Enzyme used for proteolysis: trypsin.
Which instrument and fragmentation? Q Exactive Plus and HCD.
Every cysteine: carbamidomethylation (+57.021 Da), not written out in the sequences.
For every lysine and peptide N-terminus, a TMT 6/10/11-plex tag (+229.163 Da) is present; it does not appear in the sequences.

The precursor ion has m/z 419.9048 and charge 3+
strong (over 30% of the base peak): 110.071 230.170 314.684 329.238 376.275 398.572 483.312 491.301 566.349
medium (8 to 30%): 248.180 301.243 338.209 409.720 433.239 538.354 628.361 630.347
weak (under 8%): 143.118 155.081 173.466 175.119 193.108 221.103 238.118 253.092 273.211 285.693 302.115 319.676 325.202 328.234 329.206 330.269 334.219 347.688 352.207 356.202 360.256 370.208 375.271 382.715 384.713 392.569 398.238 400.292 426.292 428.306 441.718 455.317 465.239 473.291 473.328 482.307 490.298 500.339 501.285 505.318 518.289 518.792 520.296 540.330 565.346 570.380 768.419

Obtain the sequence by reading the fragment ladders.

A precursor at m/z 419.9048 with charge 3+ means a neutral mass of 1256.693 Da.

Reading the y ions from the C-terminus, with water plus a proton (19.018) as the start:
y1 376.275: +357.257 = K(+229.16)
y2 491.301: +115.026 = D
y3 628.361: +137.060 = H
From the final y ion to the full peptide (MH+): 629.34 = a gap (residues unknown)

b ions read from the N-terminal end; the starting point is a proton (1.007):
b1 329.238: +328.231 = V with the terminal +229.16
b2 426.292: +97.054 = P
b3 483.312: +57.020 = G
b4 630.347: +147.035 = M(+15.99)
Mass difference, last b ion to MH+ minus H2O: 609.34 = a gap (residues unknown)

Match: VPGM(+15.99)HDK, calculated mass 1256.695 Da.

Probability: 0.99
Matched peaks:
ion	m/z
y2	491.301
Imm-H	110.071
b3	483.312
y1	376.275
precursor-64(3+)	398.572
b1	329.238
b4-64	566.349
y3(2+)	314.684
tag ion	230.170
a1	301.243
y3	628.361
y6-64(2+)	433.239
b4	630.347
internal-HD	253.092
y6(2+)	465.239
a3	455.317
b2	426.292
y5-64	768.419
y2-18	473.291
internal-PGM(+15.99)	302.115
internal-PG	155.081
b6(2+)	441.718